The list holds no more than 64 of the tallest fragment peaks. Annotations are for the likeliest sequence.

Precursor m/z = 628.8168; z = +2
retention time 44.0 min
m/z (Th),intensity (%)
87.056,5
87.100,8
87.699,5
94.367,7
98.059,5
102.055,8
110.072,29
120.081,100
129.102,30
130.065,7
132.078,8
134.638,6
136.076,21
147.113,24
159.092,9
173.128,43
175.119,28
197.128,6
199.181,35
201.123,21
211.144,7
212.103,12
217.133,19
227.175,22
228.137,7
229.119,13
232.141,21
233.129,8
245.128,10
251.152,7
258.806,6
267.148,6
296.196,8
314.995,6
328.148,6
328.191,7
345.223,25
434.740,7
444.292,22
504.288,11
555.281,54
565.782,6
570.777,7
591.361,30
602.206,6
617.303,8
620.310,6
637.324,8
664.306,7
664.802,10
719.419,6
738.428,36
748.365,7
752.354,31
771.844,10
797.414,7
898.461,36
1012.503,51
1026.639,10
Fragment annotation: [(87.056, "imm(N)"), (120.081, "imm(F)"), (175.119, "y1"), (212.103, "int PN"), (217.133, "a2"), (232.141, "y2"), (245.128, "b2"), (345.223, "y3"), (444.292, "y4"), (555.281, "y9++"), (591.361, "y5"), (738.428, "y6"), (898.461, "y7"), (1012.503, "y8")]
Assignment: FPNC[Carbamidomethyl]FFVLGR
Confidence in the match: almost certain, 99%
Error: +1.5 ppm | Intensity explained: 46% | Backbone bonds with an ion: 9 of 9 | Organism: Homo sapiens | Observed mass: 1255.619 Da

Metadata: The sample was prepared from Homo sapiens. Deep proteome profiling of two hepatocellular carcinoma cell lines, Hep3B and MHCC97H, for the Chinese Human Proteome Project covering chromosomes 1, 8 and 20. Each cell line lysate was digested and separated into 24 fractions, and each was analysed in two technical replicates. Tandem mass spectra were obtained by HCD.